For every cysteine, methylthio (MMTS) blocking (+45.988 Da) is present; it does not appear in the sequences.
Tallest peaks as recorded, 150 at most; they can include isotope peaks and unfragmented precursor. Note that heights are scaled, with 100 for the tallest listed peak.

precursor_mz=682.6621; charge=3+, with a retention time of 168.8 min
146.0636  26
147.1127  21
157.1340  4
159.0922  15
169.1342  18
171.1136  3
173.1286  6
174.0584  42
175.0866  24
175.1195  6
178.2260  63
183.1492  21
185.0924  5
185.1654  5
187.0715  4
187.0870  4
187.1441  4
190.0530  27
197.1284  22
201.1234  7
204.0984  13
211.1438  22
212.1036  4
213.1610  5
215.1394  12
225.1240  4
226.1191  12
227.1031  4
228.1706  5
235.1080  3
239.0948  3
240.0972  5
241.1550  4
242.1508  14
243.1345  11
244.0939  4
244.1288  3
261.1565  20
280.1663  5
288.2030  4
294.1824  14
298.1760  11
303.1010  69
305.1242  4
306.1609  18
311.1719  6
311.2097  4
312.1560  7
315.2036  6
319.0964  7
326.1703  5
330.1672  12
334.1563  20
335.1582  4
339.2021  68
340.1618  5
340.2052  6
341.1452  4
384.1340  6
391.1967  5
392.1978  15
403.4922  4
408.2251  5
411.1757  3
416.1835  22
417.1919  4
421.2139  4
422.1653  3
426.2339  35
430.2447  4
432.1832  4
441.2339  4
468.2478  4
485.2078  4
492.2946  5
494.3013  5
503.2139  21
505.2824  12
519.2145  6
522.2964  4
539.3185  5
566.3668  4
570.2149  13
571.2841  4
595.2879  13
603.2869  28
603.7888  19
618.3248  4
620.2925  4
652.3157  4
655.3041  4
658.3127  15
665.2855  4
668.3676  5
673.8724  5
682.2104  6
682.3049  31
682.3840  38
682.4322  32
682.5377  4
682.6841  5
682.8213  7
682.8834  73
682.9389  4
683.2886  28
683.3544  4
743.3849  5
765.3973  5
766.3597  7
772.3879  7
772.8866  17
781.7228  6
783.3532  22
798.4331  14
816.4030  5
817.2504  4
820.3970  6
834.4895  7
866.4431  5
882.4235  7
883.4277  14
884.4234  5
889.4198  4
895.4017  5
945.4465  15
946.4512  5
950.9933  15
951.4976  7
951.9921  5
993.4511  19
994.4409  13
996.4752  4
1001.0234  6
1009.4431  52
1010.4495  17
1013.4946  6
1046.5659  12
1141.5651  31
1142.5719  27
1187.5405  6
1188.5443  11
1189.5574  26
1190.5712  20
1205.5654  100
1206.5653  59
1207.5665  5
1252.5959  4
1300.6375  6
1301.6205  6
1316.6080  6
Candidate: (ac)-MELSPLQPVNENM(ox)LMNK 99%
Formula: C86H144N22O29S3
Error: +0.6 ppm
Explained intensity: 43%
Backbone bonds with an ion: 13 of 16
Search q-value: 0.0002
Protein: DNA topoisomerase 2-alpha (Top2a, Q01320)
Protein's organism: Mus musculus
Neutral mass: 2044.964 Da
Order not fixed by the main ion series: P5-Q7, P8-V9
Fragment ions:
ion	m/z
a1	146.0636
y1	147.1127
b1	174.0584
y2-NH3	244.1288
y2	261.1565
internal LSP-H2O	280.1663
internal LSP	298.1760
b2	303.1010
internal PVN	311.1719
internal ELS-H2O	312.1560
internal ELS	330.1672
internal PLQ	339.2021
internal PLQ 13C	340.2052
y3	392.1978
b3	416.1835
internal SPLQ	426.2339
b4-H2O	485.2078
b4	503.2139
y4	505.2824
y10-CH4SO 2+	571.2841
y10 2+	603.2869
y10 2+ 13C	603.7888
y5	652.3157
y11-H2O 2+	658.3127
y6	766.3597
y13 2+	772.3879
y7	895.4017
y8-CH4SO	945.4465
y8-CH4SO 13C	946.4512
y8	1009.4431
y8 13C	1010.4495
y10-CH4SO	1141.5651
y10-CH4SO 13C	1142.5719
y10-NH3	1188.5443
y10	1205.5654
y10 13C	1206.5653
y10 13C2	1207.5665
y11-NH3	1316.6080

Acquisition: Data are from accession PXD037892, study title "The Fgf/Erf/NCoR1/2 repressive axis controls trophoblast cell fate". Sample: Mus musculus. Recorded for this sample: strain: TSGFP trophoblast stem cell line; material: trophoblast stem cells; genotype: Tbl1x-3xFlag overexpression; treatment: PD0325901; dose: 3 µM; extract: anti-FLAG co-immunoprecipitation of nuclear extract, on-bead digest; method: Orbitrap Fusion Lumos. The proteins were cleaved with trypsin. Fragmented using HCD.